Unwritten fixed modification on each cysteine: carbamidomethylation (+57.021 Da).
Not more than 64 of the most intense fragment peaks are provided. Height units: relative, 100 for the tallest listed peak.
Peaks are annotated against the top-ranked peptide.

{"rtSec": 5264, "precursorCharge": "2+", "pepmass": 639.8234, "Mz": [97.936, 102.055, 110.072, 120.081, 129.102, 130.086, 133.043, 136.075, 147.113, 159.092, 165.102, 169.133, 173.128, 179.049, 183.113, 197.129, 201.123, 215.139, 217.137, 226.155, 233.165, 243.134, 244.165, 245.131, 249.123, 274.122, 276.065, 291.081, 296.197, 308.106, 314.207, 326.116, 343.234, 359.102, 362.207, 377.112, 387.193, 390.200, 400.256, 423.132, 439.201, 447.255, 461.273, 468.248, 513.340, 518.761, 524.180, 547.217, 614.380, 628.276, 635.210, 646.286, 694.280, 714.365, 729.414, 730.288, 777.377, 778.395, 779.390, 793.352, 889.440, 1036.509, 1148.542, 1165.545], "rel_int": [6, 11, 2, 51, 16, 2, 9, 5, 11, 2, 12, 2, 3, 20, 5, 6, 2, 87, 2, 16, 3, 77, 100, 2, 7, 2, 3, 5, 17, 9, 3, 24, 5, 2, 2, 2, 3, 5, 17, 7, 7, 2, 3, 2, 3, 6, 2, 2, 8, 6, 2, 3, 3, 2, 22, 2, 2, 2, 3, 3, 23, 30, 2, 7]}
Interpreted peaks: 147.113 = y1+ | 244.165 = y2+ | 343.234 = y3+ | 400.256 = y4+ | 513.340 = y5+ | 614.380 = y6+ | 729.414 = y7+ | 889.440 = y8+ | 1036.509 = y9+ | 518.761 = y9++ | 1165.545 = y10+ | 243.134 = b2+ | 390.200 = b3+ | 129.102 = y1-H2O+ | 130.086 = y1-NH3+ | 226.155 = y2-H2O+ | 1148.542 = y10-NH3+ | 215.139 = a2+ | 362.207 = a3+ | 169.133 = int(VP-CO) | 197.129 = int(VP) | 276.065 = int(CD) | 308.106 = int(FC) | 359.102 = int(CDT-H2O) | 377.112 = int(CDT) | 423.132 = int(FCD) | 524.180 = int(FCDT) | 102.055 = immonium E | 120.081 = immonium F | 133.043 = immonium C(cam)
Best candidate: LEFCDTIGVPK
Match confidence: confident, 99%
Next best: -
Modifications: only the fixed ones | Formula: C57H91N13O18S | Calculated monoisotopic mass: 1277.6326 Da | Bonds covered: 10 of 10 | Source protein: Transgelin (NEMVEDRAFT_v1g161196, A7RPC0) | Protein's organism: Nematostella vectensis | Termini: one end was not made by the enzyme | Order taken from the database: none

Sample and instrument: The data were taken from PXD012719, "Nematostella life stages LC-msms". Species of origin: Nematostella vectensis. Proteolysis was carried out with trypsin. Instrument = Q Exactive; fragmentation = HCD.